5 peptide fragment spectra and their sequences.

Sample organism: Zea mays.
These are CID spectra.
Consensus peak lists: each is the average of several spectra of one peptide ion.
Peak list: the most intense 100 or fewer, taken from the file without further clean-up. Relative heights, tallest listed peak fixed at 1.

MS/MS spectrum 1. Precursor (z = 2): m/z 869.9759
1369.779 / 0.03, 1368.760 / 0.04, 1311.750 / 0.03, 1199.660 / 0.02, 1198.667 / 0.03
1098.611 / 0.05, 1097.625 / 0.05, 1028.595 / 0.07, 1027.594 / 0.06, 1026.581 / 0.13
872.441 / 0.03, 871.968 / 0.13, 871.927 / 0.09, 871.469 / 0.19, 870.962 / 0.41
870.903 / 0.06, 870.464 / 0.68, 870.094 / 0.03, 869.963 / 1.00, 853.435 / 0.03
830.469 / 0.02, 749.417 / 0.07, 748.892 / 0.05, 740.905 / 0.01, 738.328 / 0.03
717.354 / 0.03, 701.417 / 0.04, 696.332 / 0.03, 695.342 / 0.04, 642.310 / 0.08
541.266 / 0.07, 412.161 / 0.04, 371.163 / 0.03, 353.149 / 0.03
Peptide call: NQQGITAPVESTLRPK
Conf.: good, 90%
Order taken from the database: N1-Q3, P8-V9, S11-K16
Peak identities: 353.149 = b3-H2O; 371.163 = b3; 541.266 = b5; 642.310 = b6; 695.342 = b7-H2O; 696.332 = b7-NH3; 701.417 = y6; 830.469 = y7; 869.963 = precursor 2+; 870.464 = precursor 2+ 13C; 870.962 = precursor 2+ 13C2; 871.469 = precursor 2+ 13C3; 1026.581 = y9; 1027.594 = y9 13C; 1028.595 = y9 13C2; 1097.625 = y10; 1098.611 = y10 13C; 1198.667 = y11; 1199.660 = y11 13C; 1311.750 = y12; 1368.760 = y13; 1369.779 = y13 13C

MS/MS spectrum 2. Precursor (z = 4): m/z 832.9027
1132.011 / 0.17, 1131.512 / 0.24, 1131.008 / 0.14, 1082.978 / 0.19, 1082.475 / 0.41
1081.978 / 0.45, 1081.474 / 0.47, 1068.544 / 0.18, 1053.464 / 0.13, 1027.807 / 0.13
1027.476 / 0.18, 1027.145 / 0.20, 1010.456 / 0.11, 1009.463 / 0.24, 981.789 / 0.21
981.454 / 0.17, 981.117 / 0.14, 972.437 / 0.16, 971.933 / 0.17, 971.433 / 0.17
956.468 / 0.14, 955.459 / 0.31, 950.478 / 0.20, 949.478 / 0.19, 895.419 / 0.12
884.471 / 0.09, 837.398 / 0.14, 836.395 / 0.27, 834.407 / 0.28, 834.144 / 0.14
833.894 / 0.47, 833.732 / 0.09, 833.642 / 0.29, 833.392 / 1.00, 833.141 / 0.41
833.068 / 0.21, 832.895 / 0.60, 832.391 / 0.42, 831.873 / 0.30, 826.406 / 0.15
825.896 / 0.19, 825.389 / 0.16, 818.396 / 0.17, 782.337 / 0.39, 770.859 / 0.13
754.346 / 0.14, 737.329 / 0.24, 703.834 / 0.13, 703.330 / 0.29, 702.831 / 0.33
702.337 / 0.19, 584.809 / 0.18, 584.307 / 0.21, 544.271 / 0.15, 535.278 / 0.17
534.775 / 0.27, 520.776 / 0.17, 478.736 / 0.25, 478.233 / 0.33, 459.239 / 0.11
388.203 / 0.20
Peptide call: LHHPNLNELVGYC[Carbamidomethyl]MEHGQHLLVYDFHR
Conf.: good, 90%
Order taken from the database: L1-H3, P4-E8, G11-Y12, C13-M14, E15-L20, Y23-D24, F25-R27
Peak identities: 388.203 = b3; 459.239 = y3; 478.233 = b8 2+; 478.736 = b8 2+ 13C; 534.775 = b9 2+; 535.278 = b9 2+ 13C; 584.307 = b10 2+; 584.809 = b10 2+ 13C; 737.329 = y5; 754.346 = y18 3+; 818.396 = y6-H2O; 825.896 = y13 2+; 826.406 = y13 2+ 13C; 832.895 = precursor 4+; 833.141 = precursor 4+ 13C; 833.392 = precursor 4+ 13C2; 833.642 = precursor 4+ 13C3; 836.395 = y6; 837.398 = y6 13C; 949.478 = y7; 950.478 = y7 13C; 955.459 = b8; 956.468 = b8 13C; 971.433 = y15 2+; 971.933 = y15 2+ 13C; 972.437 = y15 2+ 13C2; 981.117 = y24 3+; 981.454 = y24 3+ 13C; 981.789 = y24 3+ 13C2; 1068.544 = b9; 1081.474 = y17 2+; 1081.978 = y17 2+ 13C; 1082.475 = y17 2+ 13C2; 1082.978 = y17 2+ 13C3; 1131.008 = y18 2+; 1131.512 = y18 2+ 13C; 1132.011 = y18 2+ 13C2

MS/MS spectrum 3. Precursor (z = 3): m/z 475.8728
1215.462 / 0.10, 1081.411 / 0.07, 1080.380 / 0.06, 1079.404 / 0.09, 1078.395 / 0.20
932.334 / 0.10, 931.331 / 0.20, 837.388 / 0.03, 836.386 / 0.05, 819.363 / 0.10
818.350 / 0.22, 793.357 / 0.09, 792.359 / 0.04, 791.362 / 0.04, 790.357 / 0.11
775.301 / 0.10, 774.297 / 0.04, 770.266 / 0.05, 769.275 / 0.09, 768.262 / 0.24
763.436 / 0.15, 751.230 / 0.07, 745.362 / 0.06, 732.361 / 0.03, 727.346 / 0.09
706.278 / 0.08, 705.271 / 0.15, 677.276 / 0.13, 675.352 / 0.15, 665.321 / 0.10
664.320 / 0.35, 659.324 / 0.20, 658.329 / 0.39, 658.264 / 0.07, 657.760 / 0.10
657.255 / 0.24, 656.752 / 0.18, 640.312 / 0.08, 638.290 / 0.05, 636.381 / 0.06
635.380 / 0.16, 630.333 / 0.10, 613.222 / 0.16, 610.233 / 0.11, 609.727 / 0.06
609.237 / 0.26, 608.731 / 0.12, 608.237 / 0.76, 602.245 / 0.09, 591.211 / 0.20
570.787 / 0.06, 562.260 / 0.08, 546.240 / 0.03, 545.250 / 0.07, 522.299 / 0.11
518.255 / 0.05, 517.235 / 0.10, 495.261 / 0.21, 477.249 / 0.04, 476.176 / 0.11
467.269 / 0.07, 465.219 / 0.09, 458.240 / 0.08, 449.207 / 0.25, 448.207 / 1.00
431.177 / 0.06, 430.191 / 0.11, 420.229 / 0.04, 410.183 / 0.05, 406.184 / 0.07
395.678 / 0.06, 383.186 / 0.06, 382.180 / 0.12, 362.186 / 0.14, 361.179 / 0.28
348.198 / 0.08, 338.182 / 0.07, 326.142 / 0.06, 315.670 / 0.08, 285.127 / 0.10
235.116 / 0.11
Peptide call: LPHFYC[Carbamidomethyl]C[Carbamidomethyl]SGER
Conf.: firm, 99%
Order taken from the database: G9-R11
Peak identities: 235.116 = internal PH; 285.127 = internal HF; 348.198 = b3; 361.179 = y3; 362.186 = y3 13C; 382.180 = internal PHF; 383.186 = internal PHF 13C; 430.191 = y4-H2O; 431.177 = y4-NH3; 448.207 = y4; 449.207 = y4 13C; 467.269 = a4; 495.261 = b4; 545.250 = internal PHFY; 591.211 = y5-NH3; 608.237 = y5; 609.237 = y5 13C; 610.233 = y5 13C2; 630.333 = a5; 640.312 = b5-H2O; 656.752 = y10 2+; 657.255 = y10 2+ 13C; 657.760 = y10 2+ 13C2; 658.264 = y10 2+ 13C3; 658.329 = b5; 659.324 = b5 13C; 705.271 = internal PHFYC[Carbamidomethyl]; 706.278 = internal PHFYC[Carbamidomethyl] 13C; 751.230 = y6-NH3; 768.262 = y6; 769.275 = y6 13C; 770.266 = y6 13C2; 790.357 = a6; 791.362 = a6 13C; 818.350 = b6; 819.363 = b6 13C; 931.331 = y7; 932.334 = y7 13C; 1078.395 = y8; 1079.404 = y8 13C; 1215.462 = y9

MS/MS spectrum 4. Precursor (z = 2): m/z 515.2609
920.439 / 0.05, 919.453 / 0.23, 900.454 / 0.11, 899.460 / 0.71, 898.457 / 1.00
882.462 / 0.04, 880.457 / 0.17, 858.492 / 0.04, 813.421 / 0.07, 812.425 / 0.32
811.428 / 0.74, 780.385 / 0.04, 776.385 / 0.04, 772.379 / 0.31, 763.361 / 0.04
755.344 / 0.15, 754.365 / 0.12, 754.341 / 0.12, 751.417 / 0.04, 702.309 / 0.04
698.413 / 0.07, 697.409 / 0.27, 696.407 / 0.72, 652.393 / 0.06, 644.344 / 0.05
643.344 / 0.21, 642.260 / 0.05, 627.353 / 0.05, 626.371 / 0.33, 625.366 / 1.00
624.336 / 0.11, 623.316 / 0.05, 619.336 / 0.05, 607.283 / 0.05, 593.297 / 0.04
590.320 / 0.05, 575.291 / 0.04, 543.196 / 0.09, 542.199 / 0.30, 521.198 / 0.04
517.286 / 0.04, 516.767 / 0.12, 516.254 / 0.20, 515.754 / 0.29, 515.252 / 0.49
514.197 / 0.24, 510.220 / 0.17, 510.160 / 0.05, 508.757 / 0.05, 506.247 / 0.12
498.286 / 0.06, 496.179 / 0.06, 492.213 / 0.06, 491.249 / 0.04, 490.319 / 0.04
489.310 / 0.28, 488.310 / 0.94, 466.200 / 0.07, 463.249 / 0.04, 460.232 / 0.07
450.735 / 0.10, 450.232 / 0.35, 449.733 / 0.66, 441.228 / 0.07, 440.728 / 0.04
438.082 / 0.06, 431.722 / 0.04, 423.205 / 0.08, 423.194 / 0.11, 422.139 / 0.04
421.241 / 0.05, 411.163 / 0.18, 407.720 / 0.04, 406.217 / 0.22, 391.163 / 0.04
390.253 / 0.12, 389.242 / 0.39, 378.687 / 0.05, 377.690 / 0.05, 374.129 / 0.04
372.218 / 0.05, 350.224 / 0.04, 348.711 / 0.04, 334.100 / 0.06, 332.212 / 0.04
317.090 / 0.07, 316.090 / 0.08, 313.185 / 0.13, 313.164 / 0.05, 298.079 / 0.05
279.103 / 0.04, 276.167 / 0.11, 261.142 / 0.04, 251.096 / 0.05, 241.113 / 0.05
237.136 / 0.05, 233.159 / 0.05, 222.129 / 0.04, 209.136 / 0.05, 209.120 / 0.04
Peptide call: MSDAHVLTR
Conf.: firm, 99%
Order taken from the database: T8-R9
Peak identities: 276.167 = y2; 313.185 = y5 2+; 316.090 = b3-H2O; 334.100 = b3; 348.711 = y6 2+; 372.218 = y3-NH3; 389.242 = y3; 406.217 = y7 2+; 421.241 = internal AHVL; 423.194 = internal DAHV; 440.728 = y8-H2O 2+; 441.228 = y8-NH3 2+; 449.733 = y8 2+; 450.232 = y8 2+ 13C; 450.735 = y8 2+ 13C2; 488.310 = y4; 489.310 = y4 13C; 490.319 = y4 13C2; 506.247 = precursor-H2O 2+; 514.197 = a5; 515.252 = precursor 2+; 515.754 = precursor 2+ 13C; 516.254 = precursor 2+ 13C2; 542.199 = b5; 543.196 = b5 13C; 625.366 = y5; 626.371 = y5 13C; 696.407 = y6; 697.409 = y6 13C; 698.413 = y6 13C2; 754.341 = b7; 811.428 = y7; 812.425 = y7 13C; 813.421 = y7 13C2; 880.457 = y8-H2O; 898.457 = y8; 899.460 = y8 13C; 900.454 = y8 13C2

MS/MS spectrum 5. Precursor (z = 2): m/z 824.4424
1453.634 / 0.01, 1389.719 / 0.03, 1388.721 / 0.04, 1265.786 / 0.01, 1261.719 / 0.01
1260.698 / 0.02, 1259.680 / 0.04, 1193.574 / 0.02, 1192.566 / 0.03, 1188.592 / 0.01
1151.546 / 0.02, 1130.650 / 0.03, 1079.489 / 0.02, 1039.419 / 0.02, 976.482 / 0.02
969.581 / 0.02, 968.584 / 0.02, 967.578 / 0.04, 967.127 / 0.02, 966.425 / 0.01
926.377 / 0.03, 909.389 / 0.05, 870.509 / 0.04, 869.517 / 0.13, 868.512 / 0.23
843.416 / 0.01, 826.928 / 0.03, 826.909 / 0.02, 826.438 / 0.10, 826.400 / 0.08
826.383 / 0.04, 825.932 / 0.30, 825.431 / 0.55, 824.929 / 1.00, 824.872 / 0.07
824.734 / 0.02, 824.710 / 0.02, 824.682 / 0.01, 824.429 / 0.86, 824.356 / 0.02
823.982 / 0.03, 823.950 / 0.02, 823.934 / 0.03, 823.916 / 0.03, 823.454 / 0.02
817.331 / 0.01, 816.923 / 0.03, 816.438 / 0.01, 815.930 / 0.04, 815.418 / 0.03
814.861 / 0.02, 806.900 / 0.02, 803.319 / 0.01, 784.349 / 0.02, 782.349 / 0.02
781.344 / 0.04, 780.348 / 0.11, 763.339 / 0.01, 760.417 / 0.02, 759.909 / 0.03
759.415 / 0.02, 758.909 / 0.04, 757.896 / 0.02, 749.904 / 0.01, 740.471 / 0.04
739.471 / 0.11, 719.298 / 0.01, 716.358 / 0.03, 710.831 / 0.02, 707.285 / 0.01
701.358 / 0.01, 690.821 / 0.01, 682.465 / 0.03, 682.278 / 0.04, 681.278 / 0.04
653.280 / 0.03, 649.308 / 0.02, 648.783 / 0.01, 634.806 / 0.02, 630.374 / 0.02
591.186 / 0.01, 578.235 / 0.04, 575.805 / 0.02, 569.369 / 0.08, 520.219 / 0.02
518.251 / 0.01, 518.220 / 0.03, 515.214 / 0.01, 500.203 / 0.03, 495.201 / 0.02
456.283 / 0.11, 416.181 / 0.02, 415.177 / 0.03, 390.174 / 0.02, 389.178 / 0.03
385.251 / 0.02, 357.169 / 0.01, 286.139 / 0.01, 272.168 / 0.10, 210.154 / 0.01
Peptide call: MKEEYVEGLIAIPR
Conf.: firm, 99%
Order taken from the database: P13-R14
Peak identities: 272.168 = y2; 286.139 = internal VEG; 385.251 = y3; 389.178 = b3; 456.283 = y4; 500.203 = b4-H2O; 518.220 = b4; 569.369 = y5; 653.280 = a5; 681.278 = b5; 682.278 = b5 13C; 739.471 = y7; 740.471 = y7 13C; 749.904 = y13-H2O 2+; 758.909 = y13 2+; 759.415 = y13 2+ 13C; 759.909 = y13 2+ 13C2; 760.417 = y13 2+ 13C3; 780.348 = b6; 781.344 = b6 13C; 782.349 = b6 13C2; 815.418 = precursor-H2O 2+; 815.930 = precursor-NH3 2+; 816.438 = precursor-NH3 2+ 13C; 824.429 = precursor 2+; 868.512 = y8; 869.517 = y8 13C; 870.509 = y8 13C2; 909.389 = b7; 966.425 = b8; 967.578 = y9; 968.584 = y9 13C; 969.581 = y9 13C2; 1079.489 = b9; 1130.650 = y10; 1192.566 = b10; 1193.574 = b10 13C; 1259.680 = y11; 1260.698 = y11 13C; 1261.719 = y11 13C2; 1388.721 = y12; 1389.719 = y12 13C